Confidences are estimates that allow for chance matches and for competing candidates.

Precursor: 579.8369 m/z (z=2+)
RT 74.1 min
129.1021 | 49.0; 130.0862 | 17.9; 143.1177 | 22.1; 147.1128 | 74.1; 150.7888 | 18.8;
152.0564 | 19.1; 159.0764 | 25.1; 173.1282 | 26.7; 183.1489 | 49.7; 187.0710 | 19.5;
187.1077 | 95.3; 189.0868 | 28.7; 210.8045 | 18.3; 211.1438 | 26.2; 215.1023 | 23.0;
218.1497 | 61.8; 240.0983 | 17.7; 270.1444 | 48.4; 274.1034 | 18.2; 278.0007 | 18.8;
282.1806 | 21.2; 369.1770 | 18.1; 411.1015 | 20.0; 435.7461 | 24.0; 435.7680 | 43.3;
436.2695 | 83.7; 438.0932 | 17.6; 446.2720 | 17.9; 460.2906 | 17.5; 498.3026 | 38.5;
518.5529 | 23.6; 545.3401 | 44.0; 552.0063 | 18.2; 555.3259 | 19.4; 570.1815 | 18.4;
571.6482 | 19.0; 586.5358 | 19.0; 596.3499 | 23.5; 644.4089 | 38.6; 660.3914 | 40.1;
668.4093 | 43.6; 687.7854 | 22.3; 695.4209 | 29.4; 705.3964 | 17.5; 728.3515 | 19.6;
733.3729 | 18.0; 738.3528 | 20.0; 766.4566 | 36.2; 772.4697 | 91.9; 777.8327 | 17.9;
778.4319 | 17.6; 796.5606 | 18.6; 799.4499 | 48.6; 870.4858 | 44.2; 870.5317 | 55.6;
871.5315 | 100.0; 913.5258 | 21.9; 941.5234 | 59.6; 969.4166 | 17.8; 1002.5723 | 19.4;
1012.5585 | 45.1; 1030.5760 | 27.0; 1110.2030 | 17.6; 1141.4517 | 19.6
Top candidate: RLIDGIMAAAK, 99%
Calculated mass: 1157.6591 Da; Precursor error: +0.2 ppm; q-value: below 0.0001; Protein: Glutamate-1-semialdehyde 2,1-aminomutase, chloroplastic (GSA, Q39566); Organism: Chlamydomonas reinhardtii; Measured neutral mass: 1157.659 Da; Order not shown by the fragments: L2-D4
Assignments: 147.1128 is y1, 218.1497 is y2, 1002.5723 is y10, 498.3026 is b4, 555.3259 is b5, 668.4093 is b6, 799.4499 is b7, 870.4858 is b8, 435.7461 is b8^2, 941.5234 is b9, 1012.5585 is b10, 129.1021 is y1-H2O, 130.0862 is y1-NH3, 913.5258 is a9

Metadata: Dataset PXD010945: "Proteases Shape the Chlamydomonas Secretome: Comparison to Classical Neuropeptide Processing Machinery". Taxon: Chlamydomonas reinhardtii. The sample: material: soluble secretome of mating gametes; extract: SDS-PAGE gel slice, tryptic digest. Proteins were cut into peptides with trypsin. Source instrument: Orbitrap Fusion.